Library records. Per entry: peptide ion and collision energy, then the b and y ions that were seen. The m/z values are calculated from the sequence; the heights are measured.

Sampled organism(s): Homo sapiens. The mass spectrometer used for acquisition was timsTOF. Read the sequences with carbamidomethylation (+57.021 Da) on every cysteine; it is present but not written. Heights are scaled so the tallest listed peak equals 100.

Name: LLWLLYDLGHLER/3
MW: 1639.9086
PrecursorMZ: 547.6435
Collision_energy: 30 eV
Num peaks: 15
362.709 100 y6(2+)
413.255 96 b3
417.246 61 y3
501.754 72 y8(2+)
526.339 58 b4
554.305 73 y4
558.296 75 y9(2+)
611.326 66 y5
614.838 90 y10(2+)
707.878 68 y11(2+)
724.410 56 y6
839.437 57 y7
1002.500 74 y8
1115.584 38 y9
1228.668 35 y10

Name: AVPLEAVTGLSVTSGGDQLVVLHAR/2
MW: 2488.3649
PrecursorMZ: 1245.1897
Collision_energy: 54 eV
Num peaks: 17
383.215 69 y3
496.299 57 y4
510.292 92 b5
581.329 99 b6
595.367 80 y5
680.398 78 b7
694.436 62 y6
781.445 68 b8
838.467 48 b9
935.578 67 y8
951.551 100 b10
1038.583 51 b11
1107.627 23 y10
1238.699 53 b13
1352.728 38 y13
1538.828 48 y15
1554.801 87 b17

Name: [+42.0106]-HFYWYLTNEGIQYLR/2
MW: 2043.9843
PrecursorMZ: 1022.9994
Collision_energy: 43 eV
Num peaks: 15
327.145 84 b2
451.266 100 y3
490.208 47 b3
579.325 14 y4
676.288 29 b4
749.430 14 y6
839.351 79 b5
952.435 58 b6
992.516 25 y8
1053.483 42 b7
1093.564 31 y9
1206.648 33 y10
1296.568 21 b9
1353.590 53 b10
1369.711 30 y11

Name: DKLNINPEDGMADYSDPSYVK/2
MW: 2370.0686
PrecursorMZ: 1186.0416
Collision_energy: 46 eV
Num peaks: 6
593.329 22 y5
698.383 54 b6
708.356 100 y6
958.452 37 y8
1039.505 30 b9
1447.605 32 y13

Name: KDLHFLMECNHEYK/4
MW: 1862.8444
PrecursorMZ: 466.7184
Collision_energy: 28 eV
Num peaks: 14
321.174 10 b5(2+)
357.213 17 b3
425.679 39 y6(2+)
439.219 25 y3
494.272 50 b4
555.721 100 y8(2+)
576.278 55 y4
612.263 16 y9(2+)
641.341 25 b5
690.321 26 y5
754.425 31 b6
850.351 17 y6
979.394 14 y7
1110.434 29 y8

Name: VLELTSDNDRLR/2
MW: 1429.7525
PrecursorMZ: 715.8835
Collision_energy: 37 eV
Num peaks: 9
213.160 100 b2
342.202 77 b3
444.304 48 y3
556.334 98 b5
673.374 100 y5
758.393 74 b7
872.436 34 b8
875.433 39 y7
987.463 33 b9

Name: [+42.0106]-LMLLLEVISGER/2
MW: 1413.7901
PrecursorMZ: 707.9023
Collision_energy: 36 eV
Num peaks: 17
287.142 70 b2
361.183 10 y3
400.226 59 b3
448.215 51 y4
513.311 43 b4
561.299 40 y5
626.395 12 b5
660.367 44 y6
755.437 20 b6
789.410 100 y7
854.506 11 b7
902.494 94 y8
967.590 7 b8
1015.578 45 y9
1111.643 8 b10
1128.662 33 y10
1259.703 5 y11

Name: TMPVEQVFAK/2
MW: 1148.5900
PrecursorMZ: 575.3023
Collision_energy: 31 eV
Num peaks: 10
218.150 45 y2
233.095 100 b2
365.218 44 y3
464.287 82 y4
558.259 41 b5
592.345 25 y5
721.388 94 y6
820.456 60 y7
917.509 100 y8
932.455 24 b8